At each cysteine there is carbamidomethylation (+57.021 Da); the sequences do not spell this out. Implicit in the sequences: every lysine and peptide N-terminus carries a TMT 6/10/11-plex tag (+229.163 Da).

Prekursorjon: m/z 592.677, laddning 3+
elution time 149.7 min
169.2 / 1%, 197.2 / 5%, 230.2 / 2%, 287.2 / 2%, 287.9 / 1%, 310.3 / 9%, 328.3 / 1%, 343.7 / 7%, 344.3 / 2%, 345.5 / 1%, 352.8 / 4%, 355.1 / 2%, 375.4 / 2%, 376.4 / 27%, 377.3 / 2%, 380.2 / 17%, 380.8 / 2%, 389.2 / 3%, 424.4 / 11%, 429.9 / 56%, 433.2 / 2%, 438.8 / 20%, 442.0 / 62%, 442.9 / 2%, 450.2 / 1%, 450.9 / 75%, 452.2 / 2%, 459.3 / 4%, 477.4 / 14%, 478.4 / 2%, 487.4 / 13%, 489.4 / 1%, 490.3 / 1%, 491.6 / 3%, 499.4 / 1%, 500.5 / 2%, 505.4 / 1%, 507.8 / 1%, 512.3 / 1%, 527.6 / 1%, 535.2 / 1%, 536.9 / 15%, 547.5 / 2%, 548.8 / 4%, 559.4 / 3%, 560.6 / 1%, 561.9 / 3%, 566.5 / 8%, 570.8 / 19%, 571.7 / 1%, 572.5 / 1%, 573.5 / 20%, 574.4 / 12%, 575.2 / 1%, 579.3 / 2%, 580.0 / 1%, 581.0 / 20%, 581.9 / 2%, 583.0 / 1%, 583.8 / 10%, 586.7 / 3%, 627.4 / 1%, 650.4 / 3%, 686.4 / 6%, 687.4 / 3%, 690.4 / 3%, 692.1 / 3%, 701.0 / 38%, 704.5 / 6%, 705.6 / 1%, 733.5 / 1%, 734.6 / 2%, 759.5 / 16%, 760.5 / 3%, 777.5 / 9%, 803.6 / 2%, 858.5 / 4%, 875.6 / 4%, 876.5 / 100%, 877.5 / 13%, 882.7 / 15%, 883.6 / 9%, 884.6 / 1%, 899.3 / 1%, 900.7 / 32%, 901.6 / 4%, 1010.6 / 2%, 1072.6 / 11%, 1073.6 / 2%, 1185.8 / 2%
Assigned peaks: 352.8 [y4 2+], 376.4 [y1], 377.3 [y1 isotope], 429.9 [b6-H2O 2+], 438.8 [b6 2+], 442.0 [y6-H2O 2+], 450.9 [y6 2+], 459.3 [y2-H2O], 477.4 [y2], 478.4 [y2 isotope], 487.4 [b7 2+], 536.9 [b8 2+], 559.4 [b3], 573.5 [y3-H2O], 650.4 [b10 2+], 686.4 [y4-H2O], 687.4 [y4-H2O isotope], 690.4 [b4], 692.1 [b11-H2O 2+], 701.0 [b11 2+], 704.5 [y4], 705.6 [y4 isotope], 759.5 [b5-H2O], 760.5 [b5-H2O isotope], 777.5 [b5], 858.5 [b6-H2O], 876.5 [b6], 877.5 [b6 isotope], 882.7 [y6-H2O], 883.6 [y6-H2O isotope], 900.7 [y6], 901.6 [y6 isotope], 1072.6 [b8], 1073.6 [b8 isotope]
Top hit: TPMMSVPVLNTK (99%)
Modifications: only the fixed ones | Theoretical neutral mass: 1775.0091 Da | Bond coverage: 8 of 11 | Stretches of unproven order: T1-M3, L9-N10

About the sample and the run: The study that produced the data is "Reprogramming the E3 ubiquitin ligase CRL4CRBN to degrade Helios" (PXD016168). Sampled organism(s): Homo sapiens. Proteins were proteolysed with trypsin. The fragmentation method was CID, and the measurements were made on Orbitrap Fusion Lumos. Fragment tolerance: 0.5 m/z.